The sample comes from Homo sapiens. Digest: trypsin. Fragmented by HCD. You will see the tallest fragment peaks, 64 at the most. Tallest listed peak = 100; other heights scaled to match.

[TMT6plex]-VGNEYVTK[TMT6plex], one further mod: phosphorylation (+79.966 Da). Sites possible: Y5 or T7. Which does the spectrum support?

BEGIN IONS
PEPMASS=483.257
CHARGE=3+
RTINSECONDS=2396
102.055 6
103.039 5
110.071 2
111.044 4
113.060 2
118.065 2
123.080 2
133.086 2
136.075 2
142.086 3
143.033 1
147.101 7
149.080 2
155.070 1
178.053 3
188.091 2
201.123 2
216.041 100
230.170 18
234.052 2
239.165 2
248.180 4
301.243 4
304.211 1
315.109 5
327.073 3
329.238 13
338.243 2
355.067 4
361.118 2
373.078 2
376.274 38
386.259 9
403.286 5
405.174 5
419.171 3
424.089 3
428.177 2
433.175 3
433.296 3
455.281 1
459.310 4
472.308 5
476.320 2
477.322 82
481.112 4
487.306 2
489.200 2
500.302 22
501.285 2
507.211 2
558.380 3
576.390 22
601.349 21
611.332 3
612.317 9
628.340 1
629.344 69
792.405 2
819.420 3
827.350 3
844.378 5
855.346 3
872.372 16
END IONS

y2 at 477.322, y3 at 576.390 and b5 at 872.372 will fit Y5 but will not fit T7. Answer: Y5 ([TMT6plex]-VGNEY[Phospho]VTK[TMT6plex]).

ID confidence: 99%
Peak labels: 376.27 y1 | 477.32 y2 | 239.17 y2(2+) | 576.39 y3 | 819.42 y4 | 329.24 b1 | 386.26 b2 | 500.30 b3 | 629.34 b4 | 872.37 b5 | 459.31 y2-18 | 558.38 y3-18 | 611.33 b4-18 | 612.32 b4-17 | 855.35 b5-17 | 301.24 a1 | 472.31 a3 | 601.35 a4 | 844.38 a5 | 201.12 VT internal | 355.07 EY[Phospho]-18 internal | 373.08 EY[Phospho] internal | 102.06 imm(E) | 136.08 imm(Y) | 216.04 imm(Y(ph)) | 230.17 tag ion